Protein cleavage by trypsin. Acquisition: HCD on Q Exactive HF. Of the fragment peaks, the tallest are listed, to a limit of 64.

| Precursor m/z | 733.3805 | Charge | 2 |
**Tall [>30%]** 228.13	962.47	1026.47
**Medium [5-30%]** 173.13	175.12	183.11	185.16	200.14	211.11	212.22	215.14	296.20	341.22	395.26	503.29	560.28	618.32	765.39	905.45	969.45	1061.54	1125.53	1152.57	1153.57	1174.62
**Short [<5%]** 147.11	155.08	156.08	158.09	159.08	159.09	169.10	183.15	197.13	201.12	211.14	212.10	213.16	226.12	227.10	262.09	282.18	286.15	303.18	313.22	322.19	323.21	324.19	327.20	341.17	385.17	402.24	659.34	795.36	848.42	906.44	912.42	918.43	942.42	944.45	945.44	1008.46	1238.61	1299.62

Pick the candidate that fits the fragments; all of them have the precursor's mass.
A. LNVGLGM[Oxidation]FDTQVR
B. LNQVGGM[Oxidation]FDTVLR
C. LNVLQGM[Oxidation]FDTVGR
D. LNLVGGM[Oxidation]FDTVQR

D.

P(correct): 99%
Marked peaks:
y1	175.12
y2	303.18
y3	402.24
y4	503.29
y5	618.32
y6	765.39
y7	912.42
y8	969.45
y9	1026.47
y10	1125.53
y11	1238.61
b2	228.13
b3	341.22
y1-17	158.09
y2-17	286.15
y7-64	848.42
y8-64	905.45
y9-64	962.47
y9-18	1008.46
y10-64	1061.54
y11-64	1174.62
b2-17	211.11
b3-18	323.21
b3-17	324.19
b9-18	945.44
a2	200.14
a3	313.22
internal-TV-28	173.13
internal-TV-18	183.11
internal-LV-28	185.16
internal-TV	201.12
internal-LV	213.16
internal-GGM[Oxidation]	262.09
internal-NLV	327.20